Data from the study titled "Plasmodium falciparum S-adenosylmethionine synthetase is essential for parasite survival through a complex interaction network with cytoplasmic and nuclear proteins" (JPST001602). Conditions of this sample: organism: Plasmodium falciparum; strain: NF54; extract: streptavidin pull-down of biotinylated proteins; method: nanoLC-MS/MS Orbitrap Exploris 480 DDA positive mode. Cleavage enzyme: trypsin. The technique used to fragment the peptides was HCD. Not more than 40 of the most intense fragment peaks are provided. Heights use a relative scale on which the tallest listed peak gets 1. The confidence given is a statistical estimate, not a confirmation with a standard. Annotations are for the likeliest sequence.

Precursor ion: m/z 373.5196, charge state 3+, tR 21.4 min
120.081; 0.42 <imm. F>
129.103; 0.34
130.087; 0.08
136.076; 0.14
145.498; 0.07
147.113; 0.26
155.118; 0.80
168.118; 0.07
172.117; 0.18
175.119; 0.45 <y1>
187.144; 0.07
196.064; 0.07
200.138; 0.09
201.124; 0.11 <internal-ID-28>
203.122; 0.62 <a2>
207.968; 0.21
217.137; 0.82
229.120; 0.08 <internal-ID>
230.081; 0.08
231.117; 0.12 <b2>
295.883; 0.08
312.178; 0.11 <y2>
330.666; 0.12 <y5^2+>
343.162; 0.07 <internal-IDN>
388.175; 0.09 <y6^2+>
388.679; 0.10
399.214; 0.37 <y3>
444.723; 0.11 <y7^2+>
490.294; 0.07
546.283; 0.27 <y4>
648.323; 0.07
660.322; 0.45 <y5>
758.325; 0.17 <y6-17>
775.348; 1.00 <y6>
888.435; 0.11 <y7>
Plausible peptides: {"VMIDNFSHR": 0.99}
Mods: none
Formula: C48H75N15O14S
Error: +2.8 ppm
Bonds covered: 7 of 8
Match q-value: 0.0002
Measured neutral mass: 1117.537 Da
Order not shown by the fragments: V1-M2